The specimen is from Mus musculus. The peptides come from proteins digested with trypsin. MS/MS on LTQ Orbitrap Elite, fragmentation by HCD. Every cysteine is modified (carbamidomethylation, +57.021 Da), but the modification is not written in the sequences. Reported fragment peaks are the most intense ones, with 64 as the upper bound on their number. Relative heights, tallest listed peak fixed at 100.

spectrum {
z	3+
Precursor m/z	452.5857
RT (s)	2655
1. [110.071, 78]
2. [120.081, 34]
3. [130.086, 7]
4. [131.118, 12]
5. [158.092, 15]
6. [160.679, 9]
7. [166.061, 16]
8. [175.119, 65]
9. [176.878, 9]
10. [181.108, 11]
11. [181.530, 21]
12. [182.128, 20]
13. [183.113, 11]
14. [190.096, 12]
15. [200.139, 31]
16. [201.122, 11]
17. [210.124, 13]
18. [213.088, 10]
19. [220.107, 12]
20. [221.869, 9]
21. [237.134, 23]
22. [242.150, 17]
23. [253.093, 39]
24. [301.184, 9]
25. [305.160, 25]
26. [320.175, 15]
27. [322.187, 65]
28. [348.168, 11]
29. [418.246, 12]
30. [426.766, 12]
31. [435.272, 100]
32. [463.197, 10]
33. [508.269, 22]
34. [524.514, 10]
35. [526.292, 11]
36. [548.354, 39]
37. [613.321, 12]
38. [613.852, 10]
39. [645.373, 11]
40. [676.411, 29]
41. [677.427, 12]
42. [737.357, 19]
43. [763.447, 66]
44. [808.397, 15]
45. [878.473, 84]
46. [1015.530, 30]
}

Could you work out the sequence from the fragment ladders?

The precursor's neutral mass is 1354.735 Da, given m/z 452.5857 and charge 3+.

y ions in order from the C-terminus, measured from water plus a proton (19.018):
y1 175.119: +156.101 = R
y2 322.187: +147.068 = F
y3 435.272: +113.085 = L/I
y4 548.354: +113.082 = L/I
y 676.411: +128.057 = maybe Q, or A + G; order not shown
y 763.447: +87.036 = S
y 878.473: +115.026 = D
y 1015.530: +137.057 = H
The whole peptide (MH+) lies 340.21 above the last y ion, matching unidentified residues

In the b series, reading runs from the N-terminus and begins at a proton (1.007):
b2 242.150: +241.143 = maybe L/I + Q; order not shown
b 737.357: +495.207 = unidentified residues
b 808.397: +71.040 = A

b 242.150 plus y 1015.530 differs from the neutral mass plus two protons by 99.07 = V
b 737.357 plus y 676.411 differs from the neutral mass plus two protons by 57.02 = G

Together the steps give [241.143]VHDSGALLFR, with each open stretch written as its mass. L stands for leucine or isoleucine, which have the same mass.

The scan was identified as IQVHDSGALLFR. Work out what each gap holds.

241.143: IQ, 241.143 by calculation
The peptide's calculated mass is 1354.736 Da.

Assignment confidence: high
Peak annotations: 175.12 is y1, 322.19 is y2, 435.27 is y3, 548.35 is y4, 676.41 is y6, 763.45 is y7, 878.47 is y8, 1015.53 is y9, 508.27 is y9^2, 242.15 is b2, 737.36 is b7, 808.40 is b8, 158.09 is y1-NH3, 305.16 is y2-NH3, 418.25 is y3-NH3, 613.32 is y11-NH3^2, 237.13 is int. VH, 253.09 is int. HD, 110.07 is imm. H, 120.08 is imm. F